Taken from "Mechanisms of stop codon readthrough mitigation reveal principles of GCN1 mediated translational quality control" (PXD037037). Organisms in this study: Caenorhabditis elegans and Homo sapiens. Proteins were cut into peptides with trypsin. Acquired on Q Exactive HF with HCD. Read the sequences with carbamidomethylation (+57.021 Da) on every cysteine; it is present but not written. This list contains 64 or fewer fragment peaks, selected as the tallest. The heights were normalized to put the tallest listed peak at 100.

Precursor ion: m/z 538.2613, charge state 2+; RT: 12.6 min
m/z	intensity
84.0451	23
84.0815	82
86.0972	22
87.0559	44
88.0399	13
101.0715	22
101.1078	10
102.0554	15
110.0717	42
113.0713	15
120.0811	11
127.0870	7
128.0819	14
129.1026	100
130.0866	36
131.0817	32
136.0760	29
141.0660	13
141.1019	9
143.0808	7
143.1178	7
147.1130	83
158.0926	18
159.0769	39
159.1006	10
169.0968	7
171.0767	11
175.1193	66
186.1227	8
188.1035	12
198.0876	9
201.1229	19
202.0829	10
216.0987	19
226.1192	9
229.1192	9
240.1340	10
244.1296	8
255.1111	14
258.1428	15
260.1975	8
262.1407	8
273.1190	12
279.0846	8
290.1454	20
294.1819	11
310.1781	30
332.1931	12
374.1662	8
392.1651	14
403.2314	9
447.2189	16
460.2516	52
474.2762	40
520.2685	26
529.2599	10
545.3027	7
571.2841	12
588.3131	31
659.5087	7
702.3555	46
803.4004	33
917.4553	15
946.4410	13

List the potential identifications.
* ASNTNQGLDR [near certain]

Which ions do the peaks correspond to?
175.12 (y1) | 460.25 (y4) | 702.36 (y6) | 87.06 (N immonium) | 159.08 (b2) | 803.40 (y7) | 131.08 (a2) | 588.31 (y5) | 84.05 (Q-NH3 immonium) | 86.10 (L/I immonium) | 101.07 (Q immonium) | 290.15 (y2) | 158.09 (y1-NH3) | 917.46 (y8) | 255.11 (b3-H2O) | 88.04 (D immonium) | 141.07 (b2-H2O) | 273.12 (b3) | 571.28 (y5-NH3) | 529.26 (parent-H2O^2+) | 403.23 (y3) | 374.17 (b4)

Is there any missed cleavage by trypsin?
Zero missed sites.

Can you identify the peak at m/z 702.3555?
For m/z 702.3555, the assignment is y6: the last 6 residues (NQGLDR), charge 1+.